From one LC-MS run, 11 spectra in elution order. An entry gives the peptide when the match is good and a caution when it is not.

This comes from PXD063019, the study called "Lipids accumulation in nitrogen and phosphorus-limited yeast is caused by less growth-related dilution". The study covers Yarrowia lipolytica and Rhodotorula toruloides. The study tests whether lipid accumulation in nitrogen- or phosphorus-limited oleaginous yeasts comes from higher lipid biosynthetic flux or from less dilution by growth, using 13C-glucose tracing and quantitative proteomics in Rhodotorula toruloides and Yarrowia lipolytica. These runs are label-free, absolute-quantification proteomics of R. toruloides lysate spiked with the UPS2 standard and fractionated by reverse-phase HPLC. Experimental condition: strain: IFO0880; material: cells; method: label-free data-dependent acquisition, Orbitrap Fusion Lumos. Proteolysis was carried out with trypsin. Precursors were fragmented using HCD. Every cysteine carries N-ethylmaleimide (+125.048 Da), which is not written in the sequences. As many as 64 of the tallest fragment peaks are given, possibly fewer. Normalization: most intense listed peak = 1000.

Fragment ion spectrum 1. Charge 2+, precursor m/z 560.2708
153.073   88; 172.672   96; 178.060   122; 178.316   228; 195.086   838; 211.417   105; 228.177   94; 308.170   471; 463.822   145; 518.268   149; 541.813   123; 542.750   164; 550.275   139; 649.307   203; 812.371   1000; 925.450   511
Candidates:
- GHIYMTANGR (90%)
Molecular formula: C47H74N16O14S
Order not shown by the fragments: G1-H2, T6-R10
Annotated peaks: {"812.37": "y7", "195.09": "b2", "925.45": "y8", "308.17": "b3", "649.31": "y6", "518.27": "y5"}

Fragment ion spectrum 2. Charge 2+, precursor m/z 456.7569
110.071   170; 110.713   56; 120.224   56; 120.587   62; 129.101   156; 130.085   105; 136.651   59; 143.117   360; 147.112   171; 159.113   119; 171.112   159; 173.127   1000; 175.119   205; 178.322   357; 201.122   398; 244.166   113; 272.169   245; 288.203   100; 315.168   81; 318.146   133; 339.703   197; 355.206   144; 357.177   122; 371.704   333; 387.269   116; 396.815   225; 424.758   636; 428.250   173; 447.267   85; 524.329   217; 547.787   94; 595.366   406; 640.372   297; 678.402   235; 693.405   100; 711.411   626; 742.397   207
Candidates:
- GIM(+15.99)AHVLR (99%)
Molecular formula: C39H69N13O10S
Order not shown by the fragments: none
Annotated peaks: {"424.76": "parent-CH4SO 2+", "595.37": "y5", "143.12": "a2", "371.70": "y6 2+", "678.40": "y6-CH4SO", "524.33": "y4", "742.40": "y6", "175.12": "y1", "339.70": "y6-CH4SO 2+", "428.25": "y7 2+", "110.07": "imm. H", "171.11": "b2", "318.15": "b3", "387.27": "y3", "288.20": "y2"}

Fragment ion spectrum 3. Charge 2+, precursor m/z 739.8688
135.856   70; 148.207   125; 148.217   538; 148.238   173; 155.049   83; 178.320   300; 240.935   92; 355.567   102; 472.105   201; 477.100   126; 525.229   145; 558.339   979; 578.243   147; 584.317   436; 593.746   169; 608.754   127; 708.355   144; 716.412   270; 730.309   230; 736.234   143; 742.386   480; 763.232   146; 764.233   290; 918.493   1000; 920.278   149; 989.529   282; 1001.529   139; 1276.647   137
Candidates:
- TTTGEAPLSSSTAAGK (90%)
Molecular formula: C60H103N17O26
Order not shown by the fragments: T3-E5, P7-L8, S9-K16
Annotated peaks: {"918.49": "y10", "989.53": "y11", "708.36": "y8", "1276.65": "y14"}

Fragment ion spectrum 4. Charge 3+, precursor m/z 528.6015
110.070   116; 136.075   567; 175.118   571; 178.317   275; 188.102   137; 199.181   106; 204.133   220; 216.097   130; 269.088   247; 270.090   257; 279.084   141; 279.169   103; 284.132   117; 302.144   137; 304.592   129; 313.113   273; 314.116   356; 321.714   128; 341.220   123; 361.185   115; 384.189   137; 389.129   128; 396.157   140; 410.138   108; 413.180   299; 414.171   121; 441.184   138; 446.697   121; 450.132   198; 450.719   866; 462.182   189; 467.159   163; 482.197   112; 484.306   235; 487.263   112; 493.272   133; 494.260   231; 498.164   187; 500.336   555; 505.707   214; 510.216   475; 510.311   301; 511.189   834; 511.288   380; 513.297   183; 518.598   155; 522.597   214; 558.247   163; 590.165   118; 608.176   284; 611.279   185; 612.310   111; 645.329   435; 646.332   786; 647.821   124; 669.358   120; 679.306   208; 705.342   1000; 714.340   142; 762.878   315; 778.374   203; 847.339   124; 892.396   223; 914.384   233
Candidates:
- RRFPISSESYADR (99%)
Molecular formula: C68H106N22O22
Order not shown by the fragments: R2-P4, S6-E8, S9-Y10
Annotated peaks: {"705.34": "b12 2+", "175.12": "y1", "136.08": "imm. Y", "914.38": "y8", "522.60": "parent-H2O 3+", "611.28": "y5", "714.34": "y12 2+", "647.82": "b11 2+", "361.19": "y3", "487.26": "b8 2+", "612.31": "b10 2+", "279.17": "b4 2+"}

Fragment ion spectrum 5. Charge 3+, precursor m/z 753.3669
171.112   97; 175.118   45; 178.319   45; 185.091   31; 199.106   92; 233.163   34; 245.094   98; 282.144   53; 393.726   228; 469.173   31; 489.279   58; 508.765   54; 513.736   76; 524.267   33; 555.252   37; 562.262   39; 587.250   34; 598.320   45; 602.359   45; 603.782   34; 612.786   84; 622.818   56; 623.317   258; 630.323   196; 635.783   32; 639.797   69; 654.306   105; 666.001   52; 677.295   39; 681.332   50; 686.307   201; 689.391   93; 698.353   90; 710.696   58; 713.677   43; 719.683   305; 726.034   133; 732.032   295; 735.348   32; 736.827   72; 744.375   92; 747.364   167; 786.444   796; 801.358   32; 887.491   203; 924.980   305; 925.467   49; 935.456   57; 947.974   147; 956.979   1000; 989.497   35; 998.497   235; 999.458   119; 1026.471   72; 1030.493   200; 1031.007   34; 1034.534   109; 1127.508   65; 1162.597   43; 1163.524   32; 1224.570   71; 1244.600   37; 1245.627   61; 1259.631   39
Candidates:
- TPM(+15.99)PSRPESPGAM(+15.99)TPSINSLR (99%)
Molecular formula: C93H156N28O33S2
Order not shown by the fragments: P4-S9, G11-A12, N18-L20
Annotated peaks: {"956.98": "y18 2+", "786.44": "y7", "719.68": "y20 3+", "924.98": "y18-CH4SO 2+", "732.03": "parent-CH4SO 3+", "998.50": "y19-CH4SO 2+", "393.73": "y7 2+", "887.49": "y8", "686.31": "b13 2+", "1030.49": "y19 2+", "630.32": "y12 2+", "747.36": "parent-H2O 3+", "947.97": "y18-H2O 2+", "999.46": "b9", "1034.53": "y9", "245.09": "internal-PM(+15.99)", "171.11": "a2", "689.39": "y6", "199.11": "b2", "612.79": "b12 2+", "736.83": "b14 2+", "1224.57": "b12", "489.28": "y4", "935.46": "b9-CH4SO", "508.77": "y9-H2O 2+", "282.14": "b3-CH4SO", "598.32": "y12-CH4SO 2+", "602.36": "y5", "175.12": "y1", "1162.60": "y11", "677.30": "b13-H2O 2+", "1259.63": "y12", "603.78": "b12-H2O 2+", "185.09": "internal-PS"}

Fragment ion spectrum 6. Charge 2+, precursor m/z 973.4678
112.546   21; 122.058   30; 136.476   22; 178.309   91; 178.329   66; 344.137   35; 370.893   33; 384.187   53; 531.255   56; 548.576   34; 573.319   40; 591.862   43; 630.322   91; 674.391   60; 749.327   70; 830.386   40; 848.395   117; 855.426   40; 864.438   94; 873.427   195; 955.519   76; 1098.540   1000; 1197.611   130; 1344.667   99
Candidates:
- MSPTGQFVPQPATQEEAK (90%)
Molecular formula: C84H132N22O29S
Order not shown by the fragments: M1-S2, P3-Q6, P9-Q10, P11-K18
Annotated peaks: {"1098.54": "y10", "873.43": "y8", "1197.61": "y11", "848.40": "b8", "1344.67": "y12", "864.44": "y16 2+", "630.32": "internal-PTGQFV", "749.33": "b7", "531.26": "internal-PTGQF", "384.19": "internal-PTGQ", "855.43": "y8-H2O", "830.39": "b8-H2O"}

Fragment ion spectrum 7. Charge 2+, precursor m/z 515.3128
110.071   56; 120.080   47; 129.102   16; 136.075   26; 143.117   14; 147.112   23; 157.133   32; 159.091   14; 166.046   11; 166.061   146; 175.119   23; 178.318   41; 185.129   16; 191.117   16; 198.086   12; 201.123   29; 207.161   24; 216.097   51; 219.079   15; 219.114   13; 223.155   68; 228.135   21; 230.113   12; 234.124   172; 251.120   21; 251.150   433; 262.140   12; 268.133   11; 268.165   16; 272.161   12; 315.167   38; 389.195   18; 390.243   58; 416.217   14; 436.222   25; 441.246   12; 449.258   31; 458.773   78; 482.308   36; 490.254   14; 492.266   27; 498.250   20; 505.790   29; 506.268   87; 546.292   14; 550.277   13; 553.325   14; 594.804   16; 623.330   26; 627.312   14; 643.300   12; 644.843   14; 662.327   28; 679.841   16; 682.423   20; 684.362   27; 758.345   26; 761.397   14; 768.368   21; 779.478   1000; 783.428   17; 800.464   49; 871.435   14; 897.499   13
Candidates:
- IHPSLPLPR (95%)
Molecular formula: C48H80N14O11
Order not shown by the fragments: S4-L5, P6-P8
Annotated peaks: {"779.48": "y7", "251.15": "b2", "458.77": "y8 2+", "223.16": "a2", "390.24": "y7 2+", "110.07": "imm. H", "482.31": "y4", "201.12": "internal-SL", "175.12": "y1", "682.42": "y6"}

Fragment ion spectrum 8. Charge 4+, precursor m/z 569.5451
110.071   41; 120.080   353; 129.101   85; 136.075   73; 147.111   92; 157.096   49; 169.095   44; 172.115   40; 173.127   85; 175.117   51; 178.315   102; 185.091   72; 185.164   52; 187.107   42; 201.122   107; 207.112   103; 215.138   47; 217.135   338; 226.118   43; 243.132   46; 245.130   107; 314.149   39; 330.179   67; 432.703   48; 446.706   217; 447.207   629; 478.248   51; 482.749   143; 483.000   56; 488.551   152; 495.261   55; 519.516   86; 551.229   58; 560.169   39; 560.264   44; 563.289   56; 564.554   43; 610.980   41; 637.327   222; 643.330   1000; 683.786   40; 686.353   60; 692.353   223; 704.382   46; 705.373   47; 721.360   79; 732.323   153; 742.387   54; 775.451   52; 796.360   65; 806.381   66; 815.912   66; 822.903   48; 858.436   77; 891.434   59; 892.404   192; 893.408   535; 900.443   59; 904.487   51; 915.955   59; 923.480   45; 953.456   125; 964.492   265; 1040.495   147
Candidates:
- ISFPAEFHAQTAAEGAHILHK (90%)
Molecular formula: C104H155N29O29
Order not shown by the fragments: A5-E6, H8-A13, G15-H20
Annotated peaks: {"643.33": "y18 3+", "120.08": "imm. F", "964.49": "y18 2+", "692.35": "y19 3+", "482.75": "y18 4+", "201.12": "b2", "147.11": "y1", "519.52": "y19 4+", "129.10": "y1-H2O", "173.13": "a2", "721.36": "y20 3+", "330.18": "b3-H2O", "806.38": "b16-NH3 2+", "815.91": "y15 2+", "915.96": "y17 2+", "483.00": "y18 4+ iso1", "495.26": "y14 3+", "742.39": "y14 2+", "775.45": "y7", "904.49": "y8", "610.98": "y17 3+", "110.07": "imm. H"}

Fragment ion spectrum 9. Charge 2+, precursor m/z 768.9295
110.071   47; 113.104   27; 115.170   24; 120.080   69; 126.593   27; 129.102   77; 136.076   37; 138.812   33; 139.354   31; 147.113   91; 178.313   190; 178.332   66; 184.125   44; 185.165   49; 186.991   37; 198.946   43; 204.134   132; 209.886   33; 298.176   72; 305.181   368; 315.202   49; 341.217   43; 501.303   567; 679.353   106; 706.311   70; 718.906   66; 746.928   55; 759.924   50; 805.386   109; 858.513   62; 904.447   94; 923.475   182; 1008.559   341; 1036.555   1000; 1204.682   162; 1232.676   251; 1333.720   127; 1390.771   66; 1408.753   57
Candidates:
- (-17.03)-QTRPNVPFIPVTGK (90%)
Molecular formula: C71H113N19O19
Order not shown by the fragments: Q1-V6, P7-F8, P10-V11
Annotated peaks: {"1036.56": "b9", "501.30": "y5", "305.18": "y3", "1008.56": "a9", "1232.68": "b11", "923.48": "b8", "1204.68": "a11", "204.13": "y2", "1333.72": "b12", "679.35": "b6", "147.11": "y1", "129.10": "y1-H2O", "298.18": "internal-PVT", "120.08": "imm. F", "858.51": "y8", "759.92": "parent-H2O 2+"}

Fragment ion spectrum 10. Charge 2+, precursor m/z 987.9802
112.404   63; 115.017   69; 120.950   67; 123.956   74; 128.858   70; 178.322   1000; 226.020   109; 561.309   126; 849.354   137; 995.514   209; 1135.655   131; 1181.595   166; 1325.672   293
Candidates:
- IASAGSYGSWSSIFGGASAAK (60%)
- something unlisted (40%)
Annotated peaks: {"1325.67": "y14", "995.51": "y11", "1181.60": "y12", "561.31": "y7"}

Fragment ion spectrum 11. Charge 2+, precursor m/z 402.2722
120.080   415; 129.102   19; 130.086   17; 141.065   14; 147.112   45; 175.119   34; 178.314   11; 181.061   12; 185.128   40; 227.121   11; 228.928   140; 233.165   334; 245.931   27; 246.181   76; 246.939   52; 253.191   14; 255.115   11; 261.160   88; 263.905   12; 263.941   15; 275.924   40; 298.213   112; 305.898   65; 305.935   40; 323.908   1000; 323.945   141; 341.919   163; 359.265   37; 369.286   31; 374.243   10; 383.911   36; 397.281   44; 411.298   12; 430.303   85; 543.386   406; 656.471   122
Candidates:
- FLLALVK (99%)
Molecular formula: C41H70N8O8
Order not shown by the fragments: none
Annotated peaks: {"120.08": "imm. F", "543.39": "y5", "233.17": "a2", "656.47": "y6", "298.21": "internal-LLA", "261.16": "b2", "430.30": "y4", "246.18": "y2", "147.11": "y1", "397.28": "internal-LALV", "185.13": "internal-LA", "359.27": "y3", "129.10": "y1-H2O", "130.09": "y1-NH3", "411.30": "internal-LLAL", "374.24": "b3"}